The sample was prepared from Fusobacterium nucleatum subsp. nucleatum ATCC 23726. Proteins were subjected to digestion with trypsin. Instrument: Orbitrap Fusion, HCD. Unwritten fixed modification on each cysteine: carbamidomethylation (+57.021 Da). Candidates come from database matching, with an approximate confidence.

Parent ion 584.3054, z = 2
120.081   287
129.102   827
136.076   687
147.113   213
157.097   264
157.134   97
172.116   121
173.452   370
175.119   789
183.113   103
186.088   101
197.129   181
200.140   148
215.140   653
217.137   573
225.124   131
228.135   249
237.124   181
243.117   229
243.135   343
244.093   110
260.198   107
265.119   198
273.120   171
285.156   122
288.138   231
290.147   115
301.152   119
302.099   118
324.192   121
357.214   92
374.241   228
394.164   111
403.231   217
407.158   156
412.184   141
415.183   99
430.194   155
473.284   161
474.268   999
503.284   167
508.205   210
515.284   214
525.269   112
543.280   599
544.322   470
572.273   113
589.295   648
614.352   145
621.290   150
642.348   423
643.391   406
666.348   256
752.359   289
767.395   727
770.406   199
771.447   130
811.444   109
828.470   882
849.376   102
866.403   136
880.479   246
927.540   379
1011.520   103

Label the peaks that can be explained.
147.11 = y1 +K, 260.20 = y2 +I, 374.24 = y3 +N, 503.28 = y4 +E, 666.35 = y5 +Y, 767.40 = y6 +T, 880.48 = y7 +I, 1011.52 = y8 +M, 157.10 = b2 +GV, 288.14 = b3 +M, 357.21 = y3-NH3, 129.10 = a2, 394.16 = internal TYE, 407.16 = internal YEN, 508.21 = internal TYEN, 136.08 = imm Y

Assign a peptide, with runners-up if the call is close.
GVMITYENIK
Match confidence: 0.99

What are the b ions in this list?
b2 and b3.

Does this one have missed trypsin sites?
None were missed.